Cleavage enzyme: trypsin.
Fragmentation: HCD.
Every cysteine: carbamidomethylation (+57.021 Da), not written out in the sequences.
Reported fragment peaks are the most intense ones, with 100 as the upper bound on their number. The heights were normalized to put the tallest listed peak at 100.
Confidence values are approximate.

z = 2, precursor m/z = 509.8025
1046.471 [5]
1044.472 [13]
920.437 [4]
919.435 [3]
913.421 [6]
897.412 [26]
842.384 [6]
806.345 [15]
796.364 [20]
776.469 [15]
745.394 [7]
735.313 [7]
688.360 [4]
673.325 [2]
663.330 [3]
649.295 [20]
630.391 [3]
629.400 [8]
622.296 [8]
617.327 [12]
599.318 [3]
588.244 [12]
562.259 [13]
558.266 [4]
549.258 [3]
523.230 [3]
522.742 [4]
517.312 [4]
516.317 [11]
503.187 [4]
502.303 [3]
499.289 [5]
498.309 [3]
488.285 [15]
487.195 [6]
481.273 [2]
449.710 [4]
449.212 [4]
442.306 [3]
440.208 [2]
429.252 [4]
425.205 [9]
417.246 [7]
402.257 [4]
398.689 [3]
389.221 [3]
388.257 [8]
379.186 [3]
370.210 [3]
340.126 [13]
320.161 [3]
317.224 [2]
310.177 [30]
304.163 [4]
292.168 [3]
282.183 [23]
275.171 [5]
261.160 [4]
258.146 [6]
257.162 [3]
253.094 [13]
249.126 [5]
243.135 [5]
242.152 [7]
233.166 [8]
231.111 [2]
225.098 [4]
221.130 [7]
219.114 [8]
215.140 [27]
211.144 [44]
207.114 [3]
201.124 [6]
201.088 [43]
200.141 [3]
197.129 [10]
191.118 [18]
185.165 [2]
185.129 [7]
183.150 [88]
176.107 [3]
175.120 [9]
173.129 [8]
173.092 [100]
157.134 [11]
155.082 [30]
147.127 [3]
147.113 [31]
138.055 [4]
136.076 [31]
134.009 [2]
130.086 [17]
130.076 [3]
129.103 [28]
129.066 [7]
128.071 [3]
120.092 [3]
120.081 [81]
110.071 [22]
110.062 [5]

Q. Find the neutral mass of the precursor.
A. Applying (m/z − 1.00728) × 2 yields 1017.590 Da.

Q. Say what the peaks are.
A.
mz,ion
147.113,y1+ +K
275.171,y2+ +Q
388.257,y3+ +L
516.317,y4+ +Q
629.400,y5+ +I
776.469,y6+ +F
243.135,b2+ +EI
129.103,y1-H2O+
130.086,y1-NH3+
257.162,y2-H2O+
258.146,y2-NH3+
498.309,y4-H2O+
499.289,y4-NH3+
215.140,a2+
120.081,immonium F

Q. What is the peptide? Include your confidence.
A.
* EIFIQLQK	0.99
Looks chimeric with: AEPLAFTFSHDYK, 3+, precursor 509.25. Ions: b2+ 201.088, y2+ 310.177, y3+ 425.205, y5+ 649.295, y6+ 796.364, y7+ 897.412